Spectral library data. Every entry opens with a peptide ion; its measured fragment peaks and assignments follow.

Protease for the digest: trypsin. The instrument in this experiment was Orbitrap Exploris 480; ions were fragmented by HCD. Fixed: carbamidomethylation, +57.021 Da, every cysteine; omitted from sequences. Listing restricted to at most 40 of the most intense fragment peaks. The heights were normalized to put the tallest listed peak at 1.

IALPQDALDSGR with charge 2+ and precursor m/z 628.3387
958.458 / 1.00 (y(9))
120.081 / 0.91
479.732 / 0.81 (y(9)++)
272.171 / 0.80
185.128 / 0.56 (b(2))
129.102 / 0.40
750.377 / 0.30
733.347 / 0.23 (y(7))
175.119 / 0.23 (y(1))
1098.485 / 0.20
661.327 / 0.18
263.102 / 0.17
157.133 / 0.17 (a(2))
536.276 / 0.15 (y(10)++)
861.404 / 0.13 (y(8))
226.118 / 0.13 (internal-PQ)
235.107 / 0.13
319.172 / 0.12 (y(3))
927.418 / 0.12
745.398 / 0.11
701.324 / 0.11
546.299 / 0.11
618.319 / 0.11 (y(6))
157.097 / 0.10
213.086 / 0.10
102.055 / 0.10
101.071 / 0.09 (imm Q)
547.290 / 0.08
1071.534 / 0.08 (y(10))
588.309 / 0.08
605.379 / 0.08
298.212 / 0.07 (b(3))
434.199 / 0.07 (y(4))
147.113 / 0.07
735.391 / 0.07
475.262 / 0.06
731.409 / 0.06
744.390 / 0.06
1142.583 / 0.06 (y(11))
734.402 / 0.06
Confidence: 0.99

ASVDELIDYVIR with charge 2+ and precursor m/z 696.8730
778.444 / 1.00 (y(6))
770.486 / 0.93
1135.597 / 0.92 (y(9))
657.404 / 0.90
665.360 / 0.68 (y(5))
891.529 / 0.60 (y(7))
586.365 / 0.40
1020.567 / 0.38 (y(8))
175.119 / 0.34 (y(1))
240.134 / 0.31 (b(3)-H2O)
550.332 / 0.29 (y(4))
159.076 / 0.27 (b(2))
869.554 / 0.26
970.610 / 0.26
331.124 / 0.25
120.081 / 0.25
1202.519 / 0.20
387.271 / 0.20 (y(3))
458.307 / 0.17
215.139 / 0.17 (internal-EL-CO)
373.169 / 0.15 (b(4))
245.076 / 0.15 (internal-DE)
358.161 / 0.15 (internal-DEL)
1234.660 / 0.14 (y(10))
185.164 / 0.12 (internal-VI-CO)
213.159 / 0.12 (internal-VI)
344.143 / 0.12 (internal-VDE)
288.203 / 0.12 (y(2))
131.081 / 0.11 (a(2))
243.133 / 0.11 (internal-EL)
201.123 / 0.11
274.187 / 0.11
887.561 / 0.11
215.102 / 0.10 (internal-VD)
216.097 / 0.10
615.299 / 0.10 (b(6))
1030.434 / 0.10
1041.655 / 0.09
502.213 / 0.09 (b(5))
302.134 / 0.09 (internal-SVD)
Confidence: 0.99

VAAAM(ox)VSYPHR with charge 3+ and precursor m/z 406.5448
159.077 / 1.00
129.102 / 0.90
733.398 / 0.88
187.071 / 0.72
141.066 / 0.68
120.081 / 0.67
659.326 / 0.56 (y(5))
143.118 / 0.52 (a(2))
185.165 / 0.51
147.112 / 0.51
136.075 / 0.48 (imm Y)
145.097 / 0.47
175.119 / 0.47 (y(1))
409.230 / 0.46 (y(3))
199.180 / 0.44
585.232 / 0.40
171.113 / 0.38 (b(2))
459.743 / 0.38
639.318 / 0.36
102.055 / 0.35
758.398 / 0.34 (y(6))
918.480 / 0.34
547.332 / 0.34
219.149 / 0.33
186.087 / 0.33
565.274 / 0.32
422.215 / 0.31
338.185 / 0.30
101.071 / 0.30
173.091 / 0.28
110.071 / 0.27 (imm H)
485.250 / 0.27
244.165 / 0.27
521.239 / 0.26
155.081 / 0.26
501.284 / 0.26
535.291 / 0.25
169.061 / 0.23
572.291 / 0.23 (y(4))
438.201 / 0.23
Confidence: 0.90